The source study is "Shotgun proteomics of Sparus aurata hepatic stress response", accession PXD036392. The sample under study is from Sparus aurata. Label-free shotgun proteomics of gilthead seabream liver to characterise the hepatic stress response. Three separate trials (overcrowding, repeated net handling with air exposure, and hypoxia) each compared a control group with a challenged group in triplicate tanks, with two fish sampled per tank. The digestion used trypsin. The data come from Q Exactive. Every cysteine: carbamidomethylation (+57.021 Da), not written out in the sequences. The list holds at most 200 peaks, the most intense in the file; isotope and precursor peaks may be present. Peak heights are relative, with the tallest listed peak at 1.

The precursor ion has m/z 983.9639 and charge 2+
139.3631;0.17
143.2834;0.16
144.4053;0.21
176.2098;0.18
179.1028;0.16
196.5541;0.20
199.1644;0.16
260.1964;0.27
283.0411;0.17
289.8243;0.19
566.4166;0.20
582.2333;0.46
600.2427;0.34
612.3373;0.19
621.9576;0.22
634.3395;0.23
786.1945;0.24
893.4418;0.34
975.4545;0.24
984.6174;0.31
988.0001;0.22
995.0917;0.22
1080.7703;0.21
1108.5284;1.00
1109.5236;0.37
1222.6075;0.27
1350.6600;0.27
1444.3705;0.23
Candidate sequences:
#1 QLCNTEISQCVTTGDIK (90%)
Mods: only the fixed ones | Formula: C79H135N23O31S2 | Calculated mass: 1965.9136 Da | Precursor error: -0.2 ppm | Bonds covered: 5 of 16 | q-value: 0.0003 | Protein match: Histamine N-methyltransferase (hnmt, A0A671XNE4) | Position in protein: 189-205 | Observed mass: 1965.913 Da
Assignments: [(260.1964, "y2"), (600.2427, "b5-17"), (634.3395, "y6"), (893.4418, "y8"), (975.4545, "parent-17^2"), (1108.5284, "y10"), (1109.5236, "y10 iso1"), (1350.6600, "y12")]